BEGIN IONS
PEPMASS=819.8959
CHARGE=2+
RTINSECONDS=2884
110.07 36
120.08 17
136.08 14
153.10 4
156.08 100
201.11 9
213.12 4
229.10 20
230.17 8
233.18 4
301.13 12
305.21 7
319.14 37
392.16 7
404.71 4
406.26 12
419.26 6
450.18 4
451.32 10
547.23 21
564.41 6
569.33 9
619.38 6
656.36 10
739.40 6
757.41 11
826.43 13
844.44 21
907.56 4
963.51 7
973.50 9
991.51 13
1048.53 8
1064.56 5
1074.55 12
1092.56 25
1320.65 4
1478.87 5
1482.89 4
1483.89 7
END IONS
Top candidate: [+304.2071]-TYSTSFTPMYH, 99%
Chemical formula: C69[13C]7H108N14[15N]2O22S | Monoisotopic mass: 1637.7720 Da | Share of listed intensity explained: 85% | Cleavages seen: 10 of 10 | From protein: Glutathione reductase, mitochondrial (GSR, P00390) | Residues: 442-452 | Measured neutral mass: 1637.777 Da | Order not fixed by the main ion series: none
Fragment annotation:
110.07	H immonium
120.08	F immonium
136.08	Y immonium
156.08	y1
201.11	int PM-CO
229.10	int PM
301.13	y2-H2O
305.21	cleaved tag
319.14	y2
392.16	int PMY
406.26	b1
450.18	y3
547.23	y4
569.33	b2
656.36	b3
739.40	b4-H2O
757.41	b4
826.43	b5-H2O
844.44	b5
963.51	a6
973.50	b6-H2O
991.51	b6
1064.56	a7
1074.55	b7-H2O
1092.56	b7
1320.65	b9

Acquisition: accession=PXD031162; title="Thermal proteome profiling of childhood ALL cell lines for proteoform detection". The sample was sourced from Homo sapiens. Sample conditions: material: cells; health: childhood B cell precursor acute lymphoblastic leukemia; extract: soluble protein after heat treatment; fraction: 55. The peptides come from proteins digested with trypsin. The peptide ions were fragmented by HCD; the mass spectrometer was Q Exactive HF.